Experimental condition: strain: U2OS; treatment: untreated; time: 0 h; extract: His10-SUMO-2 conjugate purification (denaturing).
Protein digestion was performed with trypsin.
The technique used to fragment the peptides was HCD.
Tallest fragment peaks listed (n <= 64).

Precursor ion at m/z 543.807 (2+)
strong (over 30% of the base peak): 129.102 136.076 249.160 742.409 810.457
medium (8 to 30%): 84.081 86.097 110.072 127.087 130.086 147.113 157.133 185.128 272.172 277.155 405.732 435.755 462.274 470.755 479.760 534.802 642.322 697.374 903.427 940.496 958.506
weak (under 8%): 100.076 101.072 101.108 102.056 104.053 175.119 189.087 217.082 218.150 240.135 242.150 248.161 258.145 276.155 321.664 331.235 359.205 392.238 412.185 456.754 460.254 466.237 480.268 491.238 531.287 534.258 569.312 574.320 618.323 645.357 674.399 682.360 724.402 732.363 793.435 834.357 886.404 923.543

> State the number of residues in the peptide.
Peptide length = 8 residues.

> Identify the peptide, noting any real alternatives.
YLLQRHEK - 99%

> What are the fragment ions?
84.081 imm K-NH3
86.097 imm L/I
101.072 imm Q
101.108 imm K
102.056 imm E
110.072 imm H
129.102 y1-H2O+
130.086 y1-NH3+
136.076 imm Y
147.113 y1+
249.160 a2+
258.145 y2-H2O+
276.155 y2+
277.155 b2+
405.732 y6++
462.274 y7++
470.755 b7++
534.802 precursor-H2O++
569.312 y4+
674.399 b5+
697.374 y5+
810.457 y6+
923.543 y7+
940.496 b7+

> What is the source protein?
Zinc finger protein 148 (ZNF148, Q9UQR1), residues 212 to 219; the same sequence is also encoded elsewhere (other genes: 1).

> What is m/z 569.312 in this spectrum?
That's y4+ at m/z 569.312, in other words the last 4 residues (RHEK), charge 1+.

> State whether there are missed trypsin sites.
Missed cleavage count: 1; located after R5.